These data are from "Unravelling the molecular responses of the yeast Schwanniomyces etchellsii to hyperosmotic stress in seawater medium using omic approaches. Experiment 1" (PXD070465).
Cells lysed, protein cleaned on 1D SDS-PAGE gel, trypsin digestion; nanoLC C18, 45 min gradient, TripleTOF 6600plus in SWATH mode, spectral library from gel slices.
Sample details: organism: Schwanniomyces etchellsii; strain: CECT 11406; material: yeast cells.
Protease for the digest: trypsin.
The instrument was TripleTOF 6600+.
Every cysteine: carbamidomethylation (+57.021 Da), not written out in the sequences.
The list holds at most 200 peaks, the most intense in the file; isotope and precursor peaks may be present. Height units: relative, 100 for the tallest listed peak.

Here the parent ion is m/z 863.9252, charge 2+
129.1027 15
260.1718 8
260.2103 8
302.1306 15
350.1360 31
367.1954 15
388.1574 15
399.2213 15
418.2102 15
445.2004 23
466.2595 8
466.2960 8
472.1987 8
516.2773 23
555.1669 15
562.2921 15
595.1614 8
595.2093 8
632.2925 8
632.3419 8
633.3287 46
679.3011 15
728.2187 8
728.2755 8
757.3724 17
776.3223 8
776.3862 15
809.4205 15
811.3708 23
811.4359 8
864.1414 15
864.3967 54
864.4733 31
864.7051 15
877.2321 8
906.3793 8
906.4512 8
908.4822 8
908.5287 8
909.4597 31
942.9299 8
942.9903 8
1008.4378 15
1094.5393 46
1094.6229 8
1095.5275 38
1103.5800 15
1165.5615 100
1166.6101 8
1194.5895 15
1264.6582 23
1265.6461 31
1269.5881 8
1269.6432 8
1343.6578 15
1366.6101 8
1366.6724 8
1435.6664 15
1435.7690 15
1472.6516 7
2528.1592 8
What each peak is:
  367.1954 y3
  466.2595 y4
  1094.5393 y9
  1165.5615 y10
  1264.6582 y11
  350.1360 b3
  562.2921 b5
  633.3287 b6
  129.1027 y1-H2O
  776.3862 y7-NH3
  445.2004 b4-H2O
  1343.6578 b12-NH3
Best match: EYGLVAWDQAQVYGK
Confidence in the match: highly likely
Lower-ranked matches: none close
PTMs: none
Formula: C80H115N19O24
Calculated monoisotopic mass: 1725.8362 Da
Share of listed intensity explained: 35%
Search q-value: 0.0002
Measured neutral mass: 1725.836 Da